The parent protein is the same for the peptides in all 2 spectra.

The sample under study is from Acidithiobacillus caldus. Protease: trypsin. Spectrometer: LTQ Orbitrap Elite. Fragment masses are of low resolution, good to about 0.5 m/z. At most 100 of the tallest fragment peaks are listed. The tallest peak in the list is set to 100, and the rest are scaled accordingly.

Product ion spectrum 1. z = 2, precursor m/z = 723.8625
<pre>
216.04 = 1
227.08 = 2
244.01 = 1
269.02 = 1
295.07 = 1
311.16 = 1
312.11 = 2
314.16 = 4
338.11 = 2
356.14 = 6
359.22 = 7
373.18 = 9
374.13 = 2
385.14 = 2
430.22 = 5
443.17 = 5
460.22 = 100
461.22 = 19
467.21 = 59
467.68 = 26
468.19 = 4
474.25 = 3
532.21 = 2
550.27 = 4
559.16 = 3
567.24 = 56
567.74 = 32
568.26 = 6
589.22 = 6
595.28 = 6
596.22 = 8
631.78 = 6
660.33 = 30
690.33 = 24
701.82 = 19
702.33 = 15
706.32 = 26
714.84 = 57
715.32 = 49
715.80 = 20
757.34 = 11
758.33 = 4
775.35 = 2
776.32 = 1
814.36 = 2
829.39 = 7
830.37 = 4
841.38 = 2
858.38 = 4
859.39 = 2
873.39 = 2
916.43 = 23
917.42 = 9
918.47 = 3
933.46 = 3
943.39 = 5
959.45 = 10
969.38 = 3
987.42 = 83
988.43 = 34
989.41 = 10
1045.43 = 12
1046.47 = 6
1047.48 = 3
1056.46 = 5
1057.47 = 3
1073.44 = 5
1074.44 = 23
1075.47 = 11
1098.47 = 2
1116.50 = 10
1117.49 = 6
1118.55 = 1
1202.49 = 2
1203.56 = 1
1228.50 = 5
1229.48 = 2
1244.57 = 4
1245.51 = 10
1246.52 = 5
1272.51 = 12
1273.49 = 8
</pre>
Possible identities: {"ALEAESRTESPTR": 0.99}
Peak identities:
| m/z | ion |
|---|---|
| 373.18 | y3 |
| 460.22 | y4 |
| 589.22 | y5 |
| 690.33 | y6 |
| 933.46 | y8 |
| 467.21 | y8++ |
| 567.24 | y10++ |
| 631.78 | y11++ |
| 314.16 | b3 |
| 385.14 | b4 |
| 757.34 | b7 |
| 858.38 | b8 |
| 987.42 | b9 |
| 1074.44 | b10 |
| 1272.51 | b12 |
| 356.14 | y3-NH3 |
| 443.17 | y4-NH3 |
| 829.39 | y7-NH3 |
| 916.43 | y8-NH3 |
| 1045.43 | y9-NH3 |
| 1116.50 | y10-NH3 |
| 1245.51 | y11-NH3 |
| 841.38 | b8-NH3 |
| 969.38 | b9-H2O |
| 1056.46 | b10-H2O |
| 959.45 | a9 |
| 714.84 | parent-H2O++ |
| 374.13 | y3 isotope |
| 461.22 | y4 isotope |
| 758.33 | b7 isotope |
| 859.39 | b8 isotope |
| 917.42 | y8-NH3 isotope |
| 988.43 | b9 isotope |
| 1075.47 | b10 isotope |
| 1117.49 | y10-NH3 isotope |
| 1246.52 | y11-NH3 isotope |
| 1273.49 | b12 isotope |

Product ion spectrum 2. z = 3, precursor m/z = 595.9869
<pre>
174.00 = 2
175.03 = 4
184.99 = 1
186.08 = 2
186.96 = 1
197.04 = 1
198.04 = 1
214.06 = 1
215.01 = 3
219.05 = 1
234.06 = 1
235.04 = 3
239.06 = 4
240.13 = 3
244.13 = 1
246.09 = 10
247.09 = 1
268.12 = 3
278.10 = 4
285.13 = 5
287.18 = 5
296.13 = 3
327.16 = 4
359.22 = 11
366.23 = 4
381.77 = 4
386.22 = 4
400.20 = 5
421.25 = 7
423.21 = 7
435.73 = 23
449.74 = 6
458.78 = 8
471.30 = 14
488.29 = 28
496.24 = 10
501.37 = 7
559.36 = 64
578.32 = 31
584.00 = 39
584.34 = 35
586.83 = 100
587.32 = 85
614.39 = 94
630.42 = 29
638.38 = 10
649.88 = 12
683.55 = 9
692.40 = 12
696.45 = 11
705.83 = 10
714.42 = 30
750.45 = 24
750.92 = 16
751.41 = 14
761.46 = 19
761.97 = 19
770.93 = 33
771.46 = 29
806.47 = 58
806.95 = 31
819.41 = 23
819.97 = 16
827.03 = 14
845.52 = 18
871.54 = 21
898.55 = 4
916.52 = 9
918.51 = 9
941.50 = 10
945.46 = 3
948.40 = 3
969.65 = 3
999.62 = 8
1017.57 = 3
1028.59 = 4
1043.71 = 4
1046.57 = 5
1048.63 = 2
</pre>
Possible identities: {"LTQTQAQVASQAAELAR": 0.99}
Peak identities:
| m/z | ion |
|---|---|
| 175.03 | y1 |
| 246.09 | y2 |
| 359.22 | y3 |
| 488.29 | y4 |
| 559.36 | y5 |
| 630.42 | y6 |
| 845.52 | y8 |
| 423.21 | y8++ |
| 916.52 | y9 |
| 458.78 | y9++ |
| 771.46 | b7 |
| 435.73 | b8++ |
| 941.50 | b9 |
| 1028.59 | b10 |
| 614.39 | b12++ |
| 649.88 | b13++ |
| 714.42 | b14++ |
| 770.93 | b15++ |
| 806.47 | b16++ |
| 898.55 | y9-H2O |
| 449.74 | y9-H2O++ |
| 761.97 | b15-H2O++ |
| 471.30 | b9++ or y4-NH3 |

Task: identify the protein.
Pilus assembly protein FimV (BAE27_00580, A0A1E7YR21).

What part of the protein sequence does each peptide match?
LTQTQAQVASQAAELAR (338-354), ALEAESRTESPTR (721-733).

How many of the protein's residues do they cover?
4% of the sequence (30 out of 819 residues).